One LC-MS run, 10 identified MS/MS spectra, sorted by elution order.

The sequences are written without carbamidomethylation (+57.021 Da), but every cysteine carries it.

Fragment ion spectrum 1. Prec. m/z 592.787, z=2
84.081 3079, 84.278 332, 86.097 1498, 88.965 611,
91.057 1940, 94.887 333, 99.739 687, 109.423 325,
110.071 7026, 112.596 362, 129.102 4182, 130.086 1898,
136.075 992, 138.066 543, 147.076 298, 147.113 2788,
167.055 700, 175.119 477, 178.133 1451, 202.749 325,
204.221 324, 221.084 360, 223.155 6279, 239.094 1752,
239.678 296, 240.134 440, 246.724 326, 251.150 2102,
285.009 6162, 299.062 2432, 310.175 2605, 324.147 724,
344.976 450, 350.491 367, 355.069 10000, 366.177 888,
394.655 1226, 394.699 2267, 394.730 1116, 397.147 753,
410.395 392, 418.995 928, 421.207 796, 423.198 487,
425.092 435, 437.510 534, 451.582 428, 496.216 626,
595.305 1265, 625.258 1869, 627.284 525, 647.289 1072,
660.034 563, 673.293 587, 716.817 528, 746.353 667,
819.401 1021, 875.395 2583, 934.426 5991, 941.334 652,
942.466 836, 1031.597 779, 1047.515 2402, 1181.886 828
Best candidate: HLDAMQLNDK
Confidence: 90%
Elemental formula: C49H81N15O17S | Monoisotopic mass: 1183.5656 Da | Explained intensity: 40% | Organism: Schistosoma mansoni | Measured neutral mass: 1183.559 Da | Order taken from the database: A4-D9
Labelled peaks:
* 147.11 = y1
* 819.40 = y7
* 934.43 = y8
* 1047.52 = y9
* 251.15 = b2
* 366.18 = b3
* 129.10 = y1-18
* 130.09 = y1-17
* 223.16 = a2
* 84.08 = K-17 immonium
* 86.10 = L/I immonium
* 110.07 = H immonium

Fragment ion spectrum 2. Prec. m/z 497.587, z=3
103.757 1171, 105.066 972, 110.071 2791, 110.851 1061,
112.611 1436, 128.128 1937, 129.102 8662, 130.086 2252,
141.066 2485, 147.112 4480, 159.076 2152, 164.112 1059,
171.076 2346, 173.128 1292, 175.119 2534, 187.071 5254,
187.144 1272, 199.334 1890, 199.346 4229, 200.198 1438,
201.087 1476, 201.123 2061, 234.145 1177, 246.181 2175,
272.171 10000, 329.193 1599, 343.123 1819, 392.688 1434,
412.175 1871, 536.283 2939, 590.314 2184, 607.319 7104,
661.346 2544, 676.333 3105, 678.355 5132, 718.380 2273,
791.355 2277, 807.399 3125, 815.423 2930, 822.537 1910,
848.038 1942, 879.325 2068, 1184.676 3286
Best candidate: KLAESM[+15.9949]PGASGAEVK
Confidence: 90%
Elemental formula: C62H107N17O23S | Monoisotopic mass: 1489.7446 Da | Explained intensity: 26% | Measured neutral mass: 1489.739 Da | Order taken from the database: K1-M6, S10-E13
Labelled peaks:
* 147.11 = y1
* 246.18 = y2
* 590.31 = y6
* 661.35 = y7
* 718.38 = y8
* 815.42 = y9
* 676.33 = b6
* 129.10 = y1-18
* 130.09 = y1-17

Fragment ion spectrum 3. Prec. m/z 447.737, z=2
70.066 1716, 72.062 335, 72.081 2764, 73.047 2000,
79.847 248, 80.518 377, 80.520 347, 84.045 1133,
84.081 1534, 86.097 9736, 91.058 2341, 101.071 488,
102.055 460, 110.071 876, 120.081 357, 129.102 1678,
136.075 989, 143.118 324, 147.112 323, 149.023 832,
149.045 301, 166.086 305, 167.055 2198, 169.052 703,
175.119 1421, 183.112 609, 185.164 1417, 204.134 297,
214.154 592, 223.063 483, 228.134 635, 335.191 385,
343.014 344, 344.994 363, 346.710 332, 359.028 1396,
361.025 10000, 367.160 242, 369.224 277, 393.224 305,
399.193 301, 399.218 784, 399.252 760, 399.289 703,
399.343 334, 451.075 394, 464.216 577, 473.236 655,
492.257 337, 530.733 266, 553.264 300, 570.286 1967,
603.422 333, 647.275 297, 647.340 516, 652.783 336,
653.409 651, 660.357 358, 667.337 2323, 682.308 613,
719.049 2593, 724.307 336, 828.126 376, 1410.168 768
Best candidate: INPPGPDGK
Confidence: 99%
Elemental formula: C39H63N11O13 | Monoisotopic mass: 893.4607 Da | Explained intensity: 33% | Measured neutral mass: 893.459 Da | Order taken from the database: I1-N2, G5-D7
Labelled peaks:
* 147.11 = y1
* 204.13 = y2
* 473.24 = y5
* 570.29 = y6
* 667.34 = y7
* 228.13 = b2
* 129.10 = y1-18
* 399.19 = y4-17
* 553.26 = y6-17
* 367.16 = PGPD internal
* 464.22 = PPGPD internal
* 70.07 = P immonium
* 84.08 = K-17 immonium
* 86.10 = L/I immonium

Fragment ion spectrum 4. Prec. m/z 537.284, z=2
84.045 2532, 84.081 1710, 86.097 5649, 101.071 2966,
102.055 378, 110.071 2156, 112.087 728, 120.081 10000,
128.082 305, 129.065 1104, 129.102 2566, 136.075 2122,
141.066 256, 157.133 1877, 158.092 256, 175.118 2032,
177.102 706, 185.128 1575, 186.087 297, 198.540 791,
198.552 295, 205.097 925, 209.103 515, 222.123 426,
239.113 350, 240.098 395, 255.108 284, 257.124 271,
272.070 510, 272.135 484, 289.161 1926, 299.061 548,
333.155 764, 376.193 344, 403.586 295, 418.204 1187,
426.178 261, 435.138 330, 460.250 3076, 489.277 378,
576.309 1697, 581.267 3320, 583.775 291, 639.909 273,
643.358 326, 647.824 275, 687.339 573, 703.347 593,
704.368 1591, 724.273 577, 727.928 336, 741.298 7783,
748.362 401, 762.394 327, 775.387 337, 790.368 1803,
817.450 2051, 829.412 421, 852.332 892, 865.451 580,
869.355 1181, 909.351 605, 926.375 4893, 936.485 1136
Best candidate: QQLQSLSNR
Confidence: 90%
Elemental formula: C43H76N16O16 | Monoisotopic mass: 1072.5625 Da | Explained intensity: 28% | Organism: Schistosoma mansoni | Measured neutral mass: 1072.553 Da | Order taken from the database: none
Labelled peaks:
* 175.12 = y1
* 289.16 = y2
* 376.19 = y3
* 489.28 = y4
* 576.31 = y5
* 704.37 = y6
* 817.45 = y7
* 257.12 = b2
* 158.09 = y1-17
* 272.14 = y2-17
* 687.34 = y6-17
* 239.11 = b2-18
* 240.10 = b2-17
* 101.07 = a1
* 84.05 = Q-17 immonium
* 86.10 = L/I immonium
* 112.09 = R-17 immonium
Another precursor seems to contribute: FGQCYENR/2 at m/z 537.23, with b2 205.10, b3 333.16, y3 418.20, y4 581.27, y5 741.30, y6 869.36, y7 926.38

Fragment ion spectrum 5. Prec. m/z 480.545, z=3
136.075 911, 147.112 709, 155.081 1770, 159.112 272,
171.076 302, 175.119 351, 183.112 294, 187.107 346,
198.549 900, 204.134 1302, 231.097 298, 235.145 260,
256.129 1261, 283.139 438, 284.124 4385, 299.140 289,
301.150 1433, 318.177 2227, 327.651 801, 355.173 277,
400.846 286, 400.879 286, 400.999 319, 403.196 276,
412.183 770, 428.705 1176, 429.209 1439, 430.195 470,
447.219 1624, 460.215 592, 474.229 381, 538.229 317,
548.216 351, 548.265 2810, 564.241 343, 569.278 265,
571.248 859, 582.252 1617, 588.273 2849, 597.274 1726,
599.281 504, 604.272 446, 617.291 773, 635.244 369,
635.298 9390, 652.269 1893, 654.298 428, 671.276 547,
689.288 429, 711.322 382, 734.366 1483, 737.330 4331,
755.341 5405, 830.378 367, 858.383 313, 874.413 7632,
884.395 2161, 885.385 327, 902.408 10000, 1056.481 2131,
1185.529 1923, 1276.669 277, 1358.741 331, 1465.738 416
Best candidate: GKDWDSVNEM[+15.9949]SR
Confidence: 90%
Elemental formula: C58H90N18O23S | Monoisotopic mass: 1438.6147 Da | Explained intensity: 18% | Measured neutral mass: 1438.613 Da | Order taken from the database: G1-D3, W4-S6, E9-S11
Labelled peaks:
* 175.12 = y1
* 538.23 = y4
* 652.27 = y5
* 301.15 = b3
* 689.29 = b6
* 474.23 = y4-64
* 588.27 = y5-64
* 635.24 = y5-17
* 283.14 = b3-18
* 284.12 = b3-17
* 671.28 = b6-18
* 884.40 = b8-18
* 430.20 = SVNE internal
Another precursor seems to contribute: RDSTHGTFPGEVSTENGK/4 at m/z 480.48, with y1 147.11, y2 204.13, y3 318.18, y4 447.22, b4 460.22, y5 548.27, b5 597.27, y6 635.30, b6 654.30, y7 734.37, b7 755.34, b8 902.41, b10 1056.48, b11 1185.53

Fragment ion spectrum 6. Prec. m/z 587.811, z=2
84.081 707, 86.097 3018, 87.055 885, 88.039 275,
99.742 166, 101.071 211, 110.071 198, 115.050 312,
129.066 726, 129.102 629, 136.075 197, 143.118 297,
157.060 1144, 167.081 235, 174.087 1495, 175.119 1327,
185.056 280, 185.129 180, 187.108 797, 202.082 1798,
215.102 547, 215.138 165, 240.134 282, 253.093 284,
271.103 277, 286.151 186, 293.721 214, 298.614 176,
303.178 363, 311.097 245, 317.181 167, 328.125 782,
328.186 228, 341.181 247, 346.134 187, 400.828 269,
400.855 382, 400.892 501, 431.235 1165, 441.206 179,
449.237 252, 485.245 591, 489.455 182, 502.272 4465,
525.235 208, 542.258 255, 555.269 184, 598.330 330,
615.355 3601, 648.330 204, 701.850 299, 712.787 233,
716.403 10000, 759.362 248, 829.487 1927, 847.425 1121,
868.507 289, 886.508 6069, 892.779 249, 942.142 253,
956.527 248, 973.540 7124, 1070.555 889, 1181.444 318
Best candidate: NSSGLTIAQQR
Confidence: 99%
Elemental formula: C47H83N17O18 | Monoisotopic mass: 1173.6102 Da | Explained intensity: 76% | Organism: Schistosoma mansoni | Measured neutral mass: 1173.607 Da | Order taken from the database: N1-S2
Labelled peaks:
* 175.12 = y1
* 303.18 = y2
* 431.24 = y3
* 502.27 = y4
* 615.36 = y5
* 716.40 = y6
* 829.49 = y7
* 886.51 = y8
* 973.54 = y9
* 202.08 = b2
* 346.13 = b4
* 286.15 = y2-17
* 485.25 = y4-17
* 598.33 = y5-17
* 185.06 = b2-17
* 271.10 = b3-18
* 328.13 = b4-18
* 441.21 = b5-18
* 542.26 = b6-18
* 87.06 = a1
* 174.09 = a2
* 185.13 = IA internal
* 215.14 = LT internal
* 86.10 = L/I immonium
* 101.07 = Q immonium

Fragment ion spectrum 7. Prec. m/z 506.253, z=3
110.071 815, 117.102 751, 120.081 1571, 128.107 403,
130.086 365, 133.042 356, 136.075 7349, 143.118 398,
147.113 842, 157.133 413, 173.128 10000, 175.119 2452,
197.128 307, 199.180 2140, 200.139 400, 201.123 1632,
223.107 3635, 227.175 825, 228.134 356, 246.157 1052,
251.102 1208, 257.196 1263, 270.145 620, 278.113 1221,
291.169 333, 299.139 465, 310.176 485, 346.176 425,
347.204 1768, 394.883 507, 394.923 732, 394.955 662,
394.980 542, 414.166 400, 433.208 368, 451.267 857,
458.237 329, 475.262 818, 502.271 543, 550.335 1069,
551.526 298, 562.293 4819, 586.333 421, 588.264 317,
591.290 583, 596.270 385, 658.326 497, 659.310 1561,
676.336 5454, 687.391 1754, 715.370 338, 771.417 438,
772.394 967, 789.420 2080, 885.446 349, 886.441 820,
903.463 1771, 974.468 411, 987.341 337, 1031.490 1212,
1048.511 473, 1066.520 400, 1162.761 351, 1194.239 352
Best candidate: SLSYYNLNSQTAR
Confidence: 99%
Elemental formula: C65H101N19O23 | Monoisotopic mass: 1515.7318 Da | Explained intensity: 70% | Measured neutral mass: 1515.737 Da | Order taken from the database: S1-L2, S3-Y4
Labelled peaks:
* 175.12 = y1
* 246.16 = y2
* 347.20 = y3
* 475.26 = y4
* 562.29 = y5
* 676.34 = y6
* 789.42 = y7
* 903.46 = y8
* 1066.52 = y9
* 201.12 = b2
* 458.24 = y4-17
* 658.33 = y6-18
* 659.31 = y6-17
* 771.42 = y7-18
* 772.39 = y7-17
* 885.45 = y8-18
* 886.44 = y8-17
* 1048.51 = y9-18
* 270.15 = b3-18
* 433.21 = b4-18
* 596.27 = b5-18
* 173.13 = a2
* 200.14 = NL-28 internal
* 223.11 = SY-28 internal
* 228.13 = NL internal
* 251.10 = SY internal
* 278.11 = YN internal
* 414.17 = SYY internal
* 136.08 = Y immonium

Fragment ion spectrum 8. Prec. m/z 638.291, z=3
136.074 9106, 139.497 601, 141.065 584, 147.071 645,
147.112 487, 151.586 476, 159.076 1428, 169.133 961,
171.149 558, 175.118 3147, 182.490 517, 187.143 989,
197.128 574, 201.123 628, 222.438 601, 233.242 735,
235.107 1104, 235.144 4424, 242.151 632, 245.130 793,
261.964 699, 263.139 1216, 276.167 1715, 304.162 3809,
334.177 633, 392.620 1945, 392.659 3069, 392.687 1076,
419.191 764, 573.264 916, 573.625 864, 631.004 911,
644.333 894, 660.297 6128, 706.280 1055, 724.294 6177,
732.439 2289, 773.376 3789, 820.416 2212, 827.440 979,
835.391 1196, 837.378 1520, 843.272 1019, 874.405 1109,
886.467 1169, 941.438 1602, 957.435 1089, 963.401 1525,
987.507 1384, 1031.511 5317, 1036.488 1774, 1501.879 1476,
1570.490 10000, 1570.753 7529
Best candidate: GESDNM[+15.9949]IVTILSAM[+15.9949]DER
Confidence: 90%
Elemental formula: C76H129N21O32S2 | Monoisotopic mass: 1911.8554 Da | Explained intensity: 30% | Organism: Schistosoma mansoni | Measured neutral mass: 1911.851 Da | Order taken from the database: G1-T9, S12-M14
Labelled peaks:
* 175.12 = y1
* 304.16 = y2
* 419.19 = y3
* 724.29 = y6
* 837.38 = y7
* 963.40 = b9
* 573.26 = y5-64
* 660.30 = y6-64
* 706.28 = y6-18
* 773.38 = y7-64
* 886.47 = y8-64
* 987.51 = y9-64
* 159.08 = a2

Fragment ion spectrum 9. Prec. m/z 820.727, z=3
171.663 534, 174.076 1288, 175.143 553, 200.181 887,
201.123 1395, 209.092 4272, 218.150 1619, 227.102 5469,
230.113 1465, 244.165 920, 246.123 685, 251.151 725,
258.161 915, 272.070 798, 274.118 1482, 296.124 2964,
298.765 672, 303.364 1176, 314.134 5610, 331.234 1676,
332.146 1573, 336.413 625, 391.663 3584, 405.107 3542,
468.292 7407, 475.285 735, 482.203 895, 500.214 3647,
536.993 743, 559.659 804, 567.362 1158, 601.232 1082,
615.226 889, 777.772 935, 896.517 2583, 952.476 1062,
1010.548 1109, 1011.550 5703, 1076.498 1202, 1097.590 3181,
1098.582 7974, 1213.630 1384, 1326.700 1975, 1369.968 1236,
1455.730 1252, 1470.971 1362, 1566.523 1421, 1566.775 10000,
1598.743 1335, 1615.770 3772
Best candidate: [+42.0106]-TTSWVTQCEDLSNTDLVHIAK
Confidence: 90%
Elemental formula: C105H166N28O38S | Monoisotopic mass: 2459.1639 Da | Explained intensity: 37% | Organism: Schistosoma mansoni | Measured neutral mass: 2459.159 Da | Order taken from the database: T1-S3, W4-L11, T14-L16, A20-K21
Labelled peaks:
* 218.15 = y2
* 331.23 = y3
* 468.29 = y4
* 567.36 = y5
* 896.52 = y8
* 1010.55 = y9
* 1097.59 = y10
* 332.15 = b3
* 201.12 = y2-17
* 227.10 = b2-18
* 314.13 = b3-18
* 500.21 = b4-18
* 405.11 = CED internal

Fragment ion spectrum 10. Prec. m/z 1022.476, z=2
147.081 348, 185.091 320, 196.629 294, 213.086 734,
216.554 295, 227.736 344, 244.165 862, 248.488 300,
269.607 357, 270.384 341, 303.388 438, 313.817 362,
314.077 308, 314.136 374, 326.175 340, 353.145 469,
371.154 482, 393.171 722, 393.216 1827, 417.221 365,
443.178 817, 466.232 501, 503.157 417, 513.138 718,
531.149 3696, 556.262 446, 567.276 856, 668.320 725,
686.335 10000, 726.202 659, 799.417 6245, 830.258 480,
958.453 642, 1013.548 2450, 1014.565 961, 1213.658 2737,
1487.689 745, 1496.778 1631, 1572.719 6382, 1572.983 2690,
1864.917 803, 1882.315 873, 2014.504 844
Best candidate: CDANSPDASITILPTDEPK
Confidence: 90%
Elemental formula: C85H138N22O34S | Monoisotopic mass: 2042.9467 Da | Explained intensity: 55% | Organism: Schistosoma mansoni | Measured neutral mass: 2042.937 Da | Order taken from the database: C1-S5, P6-A8, S9-I10, T11-I12, P14-E17, P18-K19
Labelled peaks:
* 244.17 = y2
* 686.34 = y6
* 799.42 = y7
* 1013.55 = y9
* 1213.66 = y11
* 1496.78 = y14
* 668.32 = y6-18
* 531.15 = b5-17
* 185.09 = SP internal
* 213.09 = PD internal
* 314.14 = PTD internal
* 371.15 = SPDA internal
* 443.18 = PTDE internal

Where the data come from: Sample: Schistosoma mansoni. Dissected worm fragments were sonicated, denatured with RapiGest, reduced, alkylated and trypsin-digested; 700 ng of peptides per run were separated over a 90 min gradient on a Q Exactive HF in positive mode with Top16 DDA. Sample conditions: material: esophageal fragment of adult worm; time: adult, 45 days after mouse infection. The proteins were cleaved with trypsin. Run on Q Exactive HF.